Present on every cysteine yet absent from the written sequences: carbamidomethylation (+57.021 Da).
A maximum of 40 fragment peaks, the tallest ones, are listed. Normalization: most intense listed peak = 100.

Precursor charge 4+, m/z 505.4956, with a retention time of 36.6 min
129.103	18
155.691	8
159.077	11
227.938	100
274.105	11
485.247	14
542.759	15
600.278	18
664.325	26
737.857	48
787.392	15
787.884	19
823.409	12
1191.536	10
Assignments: 737.857 [y11^2], 664.325 [y10^2], 600.278 [y9^2], 542.759 [y8^2], 787.392 [y12^2], 485.247 [y7^2], 159.077 [b2], 274.105 [b3]
Likeliest peptide: TGDTAVFKDDSYW(+31.99)IRGR
Confidence: more likely than not, 80%
Also possible: another sequence or form [less likely, 20%]
Precursor neutral mass: 2017.953 Da

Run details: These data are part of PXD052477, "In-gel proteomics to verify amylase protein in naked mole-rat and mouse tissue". The study covers Mus musculus and Heterocephalus glaber. The sample: extract: in-gel tryptic digest. Protease: trypsin. Tandem mass spectra were obtained on Orbitrap Exploris 480 by means of HCD fragmentation.